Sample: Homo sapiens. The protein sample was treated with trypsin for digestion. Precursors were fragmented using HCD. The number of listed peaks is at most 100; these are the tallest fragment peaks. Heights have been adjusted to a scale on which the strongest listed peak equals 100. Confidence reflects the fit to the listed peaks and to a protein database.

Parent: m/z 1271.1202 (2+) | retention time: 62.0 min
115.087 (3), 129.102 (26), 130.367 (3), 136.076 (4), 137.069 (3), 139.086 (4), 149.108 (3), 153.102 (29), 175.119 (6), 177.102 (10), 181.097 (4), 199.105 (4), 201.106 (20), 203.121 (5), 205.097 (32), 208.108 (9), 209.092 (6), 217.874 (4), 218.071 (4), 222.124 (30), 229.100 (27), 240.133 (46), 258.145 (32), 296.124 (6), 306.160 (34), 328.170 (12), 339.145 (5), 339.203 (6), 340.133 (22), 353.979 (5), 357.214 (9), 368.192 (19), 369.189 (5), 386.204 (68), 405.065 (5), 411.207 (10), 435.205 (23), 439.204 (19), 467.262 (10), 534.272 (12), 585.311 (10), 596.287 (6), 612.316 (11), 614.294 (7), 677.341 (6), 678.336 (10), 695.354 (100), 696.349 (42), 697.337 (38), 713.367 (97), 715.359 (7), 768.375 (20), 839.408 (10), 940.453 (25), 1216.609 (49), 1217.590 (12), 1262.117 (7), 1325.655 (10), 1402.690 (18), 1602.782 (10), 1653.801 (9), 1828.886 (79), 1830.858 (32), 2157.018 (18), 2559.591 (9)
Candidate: EKQPMVPESLADYITAAYVEMR - almost certain
Mods: none
Formula: C112H177N27O36S2
Matched intensity: 68%
Cleavages seen: 15 of 21
Protein: DNA replication licensing factor MCM7 (MCM7, P33993)
Position in protein: 568-589
Neutral mass: 2540.226 Da
Peaks accounted for:
imm(Y) 136.076
y1 175.119
internal PM-CO 201.106
internal PM 229.100
b2-H2O 240.133
b2 258.145
y2 306.160
internal PMV 328.170
internal ITAA 357.214
b3-H2O 368.192
b3 386.204
y3 435.205
y4 534.272
b5-H2O 596.287
b5 614.294
b6-H2O 695.354
b6-NH3 696.349
y5 697.337
b6 713.367
y6 768.375
y7 839.408
y8 940.453
y10 1216.609
prec-H2O²⁺ 1262.117
b12 1325.655
y12 1402.690
y14 1602.782
y16 1828.886